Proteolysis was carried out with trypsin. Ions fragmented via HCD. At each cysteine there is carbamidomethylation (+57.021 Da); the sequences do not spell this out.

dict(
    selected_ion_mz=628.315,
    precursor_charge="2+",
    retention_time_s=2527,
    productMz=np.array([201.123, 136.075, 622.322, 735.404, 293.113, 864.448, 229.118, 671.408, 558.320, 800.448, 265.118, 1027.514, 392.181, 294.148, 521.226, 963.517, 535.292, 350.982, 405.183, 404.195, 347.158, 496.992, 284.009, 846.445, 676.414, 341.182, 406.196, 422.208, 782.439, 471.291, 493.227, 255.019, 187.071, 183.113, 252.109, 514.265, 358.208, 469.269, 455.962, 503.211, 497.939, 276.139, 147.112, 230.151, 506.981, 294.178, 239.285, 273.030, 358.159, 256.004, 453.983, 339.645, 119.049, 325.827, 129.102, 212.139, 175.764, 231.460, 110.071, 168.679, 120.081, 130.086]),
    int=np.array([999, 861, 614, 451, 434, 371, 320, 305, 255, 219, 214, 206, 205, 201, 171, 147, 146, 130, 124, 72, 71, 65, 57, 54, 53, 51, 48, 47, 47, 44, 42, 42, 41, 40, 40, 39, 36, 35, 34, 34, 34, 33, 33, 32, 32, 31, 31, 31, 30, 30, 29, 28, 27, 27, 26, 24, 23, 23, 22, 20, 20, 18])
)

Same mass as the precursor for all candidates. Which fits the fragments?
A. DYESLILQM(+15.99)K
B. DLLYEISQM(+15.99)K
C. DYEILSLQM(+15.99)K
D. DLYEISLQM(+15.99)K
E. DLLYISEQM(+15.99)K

Selected: D, DLYEISLQM(+15.99)K.

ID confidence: 0.99
Fragment annotation:
ion	m/z
y_1-H2O	129.10
y_1-NH3	130.09
immonium Y	136.08
y_1	147.11
a_2	201.12
b_2	229.12
y_2-CH4SO	230.15
int YE-CO	265.12
y_2-H2O	276.14
int YE	293.11
y_2	294.15
y_3-CH4SO	358.21
b_3	392.18
y_3-H2O	404.20
y_3-NH3	405.18
int LYE	406.20
y_3	422.21
y_4-CH4SO	471.29
a_4	493.23
b_4-H2O	503.21
y_8++	514.27
b_4	521.23
y_4	535.29
y_5-CH4SO	558.32
y_5	622.32
y_6-CH4SO	671.41
y_6	735.40
y_7-CH4SO	800.45
y_7-H2O	846.45
y_7	864.45
y_8-CH4SO	963.52
y_8	1027.51